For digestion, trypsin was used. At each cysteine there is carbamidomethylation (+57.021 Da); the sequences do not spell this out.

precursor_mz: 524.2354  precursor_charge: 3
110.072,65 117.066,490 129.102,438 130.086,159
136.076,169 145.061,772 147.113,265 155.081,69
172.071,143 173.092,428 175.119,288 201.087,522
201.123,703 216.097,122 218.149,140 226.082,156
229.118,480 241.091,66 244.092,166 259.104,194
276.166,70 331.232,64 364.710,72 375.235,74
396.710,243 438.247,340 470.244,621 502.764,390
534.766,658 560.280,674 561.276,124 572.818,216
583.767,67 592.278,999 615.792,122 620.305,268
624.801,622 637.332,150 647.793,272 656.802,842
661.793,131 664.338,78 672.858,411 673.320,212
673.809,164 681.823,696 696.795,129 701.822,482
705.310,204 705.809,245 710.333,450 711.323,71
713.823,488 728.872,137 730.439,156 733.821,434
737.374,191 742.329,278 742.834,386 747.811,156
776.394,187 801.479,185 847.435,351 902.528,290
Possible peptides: {"SGNEDEFRNM[Oxidation]VTR": "99%"}
Elemental formula: C62H99N21O25S | Calculated monoisotopic mass: 1569.6842 Da | Mass error: +0.1 ppm | Explained intensity: 57% | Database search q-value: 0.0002 | Neutral mass: 1569.684 Da | Order not shown by the fragments: R8-M10
Annotated peaks:
110.072,65[unassigned] 117.066,490[a2] 129.102,438[unassigned] 130.086,159[unassigned]
136.076,169[unassigned] 145.061,772[b2] 147.113,265[unassigned] 155.081,69[unassigned]
172.071,143[unassigned] 173.092,428[unassigned] 175.119,288[y1] 201.087,522[unassigned]
201.123,703[unassigned] 216.097,122[unassigned] 218.149,140[unassigned] 226.082,156[unassigned]
229.118,480[unassigned] 241.091,66[b3-H2O] 244.092,166[unassigned] 259.104,194[b3]
276.166,70[y2] 331.232,64[unassigned] 364.710,72[y6-CH4SO++] 375.235,74[y3]
396.710,243[y6++] 438.247,340[y7-CH4SO++] 470.244,621[y7++] 502.764,390[y8-CH4SO++]
534.766,658[y8++] 560.280,674[y9-CH4SO++] 561.276,124[unassigned] 572.818,216[unassigned]
583.767,67[y9-NH3++] 592.278,999[y9++] 615.792,122[unassigned] 620.305,268[unassigned]
624.801,622[y10-CH4SO++] 637.332,150[unassigned] 647.793,272[y10-H2O++] 656.802,842[y10++]
661.793,131[unassigned] 664.338,78[unassigned] 672.858,411[unassigned] 673.320,212[unassigned]
673.809,164[unassigned] 681.823,696[y11-CH4SO++] 696.795,129[unassigned] 701.822,482[unassigned]
705.310,204[y11-NH3++] 705.809,245[y11-NH3++ iso1] 710.333,450[y12-CH4SO++] 711.323,71[unassigned]
713.823,488[y11++] 728.872,137[unassigned] 730.439,156[unassigned] 733.821,434[y12-NH3++]
737.374,191[unassigned] 742.329,278[y12++] 742.834,386[y12++ iso1] 747.811,156[unassigned]
776.394,187[unassigned] 801.479,185[unassigned] 847.435,351[unassigned] 902.528,290[unassigned]